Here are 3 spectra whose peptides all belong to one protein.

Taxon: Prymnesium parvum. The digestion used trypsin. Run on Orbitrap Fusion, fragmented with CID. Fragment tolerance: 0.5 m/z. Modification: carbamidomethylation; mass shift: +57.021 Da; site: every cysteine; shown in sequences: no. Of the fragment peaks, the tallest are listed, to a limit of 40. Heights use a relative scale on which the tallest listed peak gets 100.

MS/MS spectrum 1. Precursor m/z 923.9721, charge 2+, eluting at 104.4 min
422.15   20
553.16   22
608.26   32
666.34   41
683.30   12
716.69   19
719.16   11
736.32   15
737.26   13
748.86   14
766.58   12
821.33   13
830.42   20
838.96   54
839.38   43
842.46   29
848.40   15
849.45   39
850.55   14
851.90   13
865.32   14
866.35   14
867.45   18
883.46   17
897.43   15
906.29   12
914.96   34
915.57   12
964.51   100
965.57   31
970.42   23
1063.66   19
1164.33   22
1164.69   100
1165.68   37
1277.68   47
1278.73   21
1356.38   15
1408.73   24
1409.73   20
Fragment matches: y10 1164.69, y8 964.51, y15^2+ 838.96, y11 1277.68, b7-NH3 666.34, y7 849.45, y10 isotope 1165.68, precursor-H2O^2+ 914.96, y5 608.26, y8 isotope 965.57, y12 1408.73, b6-NH3 553.16, y11 isotope 1278.73, b5-NH3 422.15, y12 isotope 1409.73, y9 1063.66, y16^2+ 867.45, b9 883.46, y6 736.32, y7 isotope 850.55, b7 683.30
Top candidate: LGPGNMITVDLQTGQFR
Reliability: near certain, 99%

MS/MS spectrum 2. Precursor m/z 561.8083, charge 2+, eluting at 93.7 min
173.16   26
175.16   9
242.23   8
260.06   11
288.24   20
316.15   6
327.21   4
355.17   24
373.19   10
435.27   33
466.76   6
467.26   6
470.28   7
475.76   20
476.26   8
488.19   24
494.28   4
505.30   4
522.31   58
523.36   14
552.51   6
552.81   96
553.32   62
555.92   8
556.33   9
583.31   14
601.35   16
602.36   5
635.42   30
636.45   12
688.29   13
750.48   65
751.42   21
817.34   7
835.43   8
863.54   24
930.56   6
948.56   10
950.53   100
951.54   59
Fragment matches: y8 950.53, precursor-H2O^2+ 552.81, y6 750.48, y8 isotope 951.54, y4 522.31, y3 435.27, y5 635.42, b2 173.16, b5 488.19, b4-H2O 355.17, y7 863.54, y6 isotope 751.42, y2 288.24, y8^2+ 475.76, b6 601.35, b6-H2O 583.31, y4 isotope 523.36, b7 688.29, y5 isotope 636.45, b3 260.06, b4 373.19, b9 948.56, y1 175.16, b8 835.43, b3-H2O 242.23, b5-H2O 470.28, b8-H2O 817.34, b9-H2O 930.56, y8-H2O^2+ 466.76, b6 isotope 602.36, y4-NH3 505.30
Top candidate: TASLDLSFIR
Reliability: near certain, 99%

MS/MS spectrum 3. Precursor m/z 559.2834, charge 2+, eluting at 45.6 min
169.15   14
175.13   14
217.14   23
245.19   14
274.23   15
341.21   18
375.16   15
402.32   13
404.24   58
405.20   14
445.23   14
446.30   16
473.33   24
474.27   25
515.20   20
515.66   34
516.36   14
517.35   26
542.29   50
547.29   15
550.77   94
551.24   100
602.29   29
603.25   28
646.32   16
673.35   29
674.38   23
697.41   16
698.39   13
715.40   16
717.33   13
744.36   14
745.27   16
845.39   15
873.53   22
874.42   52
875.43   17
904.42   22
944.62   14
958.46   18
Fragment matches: precursor-NH3^2+ 551.24, precursor-H2O^2+ 550.77, y6 673.35, y5 602.29, y4 473.33, a2 217.14, y8 873.53, y2 274.23, b4 445.23, y7 744.36, b2 245.19, y1 175.13, y3 402.32
Top candidate: LMEAAEAQVR
Reliability: near certain, 99%

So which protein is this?
glutamate synthase (ferredoxin) (AB1Y20_015122, A0AB34JWX6).